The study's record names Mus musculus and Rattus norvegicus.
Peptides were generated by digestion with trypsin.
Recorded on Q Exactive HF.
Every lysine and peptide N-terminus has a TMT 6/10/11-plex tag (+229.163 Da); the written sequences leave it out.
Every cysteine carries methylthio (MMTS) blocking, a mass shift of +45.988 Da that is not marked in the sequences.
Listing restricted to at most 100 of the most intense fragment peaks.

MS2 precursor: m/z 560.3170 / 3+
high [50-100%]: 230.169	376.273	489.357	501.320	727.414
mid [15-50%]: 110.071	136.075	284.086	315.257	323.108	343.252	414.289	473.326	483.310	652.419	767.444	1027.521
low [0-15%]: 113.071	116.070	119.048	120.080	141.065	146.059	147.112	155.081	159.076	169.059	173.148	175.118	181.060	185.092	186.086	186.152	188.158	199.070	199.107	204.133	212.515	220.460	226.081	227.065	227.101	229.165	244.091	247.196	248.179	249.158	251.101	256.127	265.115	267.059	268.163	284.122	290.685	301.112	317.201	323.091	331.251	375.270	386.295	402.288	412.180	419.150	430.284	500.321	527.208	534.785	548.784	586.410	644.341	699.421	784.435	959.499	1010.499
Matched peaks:
376.273,y1 +K
489.357,y2 +L
652.419,y3 +Y
767.444,y4 +D
343.252,b1 +I
414.289,b2 +A
501.320,b3 +S
727.414,b5 +PE
784.435,b6 +G
1027.521,b8 +QD
483.310,b3-H2O
1010.499,b8-NH3
315.257,a1
386.295,a2
473.326,a3
699.421,a5
141.065,int AS-H2O
159.076,int AS
185.092,int SP
186.086,int GQ
199.107,int PE-CO
227.101,int PE
244.091,int QD
256.127,int ASP
284.122,int PEG
301.112,int GQD
412.180,int PEGQ
527.208,int PEGQD
136.075,immonium Y
230.169,cleaved tag
Suggested sequence: IASPEGQDYLK - 0.99
PTMs: only the fixed ones
Elemental formula: C70[13C]8H125N15[15N]2O23
Calculated mass: 1677.9343 Da
Error: -3.1 ppm
Intensity explained: 78%
Cleavages seen: 9 of 10
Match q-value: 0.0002
Precursor neutral mass: 1677.929 Da